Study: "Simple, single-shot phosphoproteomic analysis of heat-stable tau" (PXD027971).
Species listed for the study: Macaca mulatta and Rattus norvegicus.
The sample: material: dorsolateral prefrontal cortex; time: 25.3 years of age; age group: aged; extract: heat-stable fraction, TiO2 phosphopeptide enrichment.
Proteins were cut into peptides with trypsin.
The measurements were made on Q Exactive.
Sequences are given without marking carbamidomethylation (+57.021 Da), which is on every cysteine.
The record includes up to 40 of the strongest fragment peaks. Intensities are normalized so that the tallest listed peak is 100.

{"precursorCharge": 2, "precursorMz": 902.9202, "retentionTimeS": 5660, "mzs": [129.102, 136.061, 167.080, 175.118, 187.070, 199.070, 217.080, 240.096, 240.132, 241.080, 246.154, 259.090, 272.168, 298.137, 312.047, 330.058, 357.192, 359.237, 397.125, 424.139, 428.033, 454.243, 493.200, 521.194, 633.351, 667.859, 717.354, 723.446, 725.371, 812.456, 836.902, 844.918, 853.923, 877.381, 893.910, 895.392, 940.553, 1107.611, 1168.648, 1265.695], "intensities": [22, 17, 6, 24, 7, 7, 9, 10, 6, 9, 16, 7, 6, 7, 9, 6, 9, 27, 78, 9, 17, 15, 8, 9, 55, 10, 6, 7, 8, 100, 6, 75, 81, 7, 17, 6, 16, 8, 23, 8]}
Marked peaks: y1 (175.118); int DA (187.070); b2-H2O (240.096); b2-NH3 (241.080); int PMK (357.192); y3 (359.237); int PPMK (454.243); y12(2+) (633.351); y13-H3PO4(2+) (667.859); y14-H3PO4(2+) (725.371); y8 (812.456); precursor-H3PO4(2+) (853.923); precursor-H2O(2+) (893.910); b8-H3PO4 (895.392); y9 (940.553); y11 (1168.648); y12 (1265.695)
Peptide call: EQDS[+79.9663]PPMKPGALDAIR
Match probability: 99%
PTMs: phosphorylation on S4; Monoisotopic mass: 1803.8227 Da; Error: +1.8 ppm; Share of listed intensity explained: 55%; Bond coverage: 6 of 15; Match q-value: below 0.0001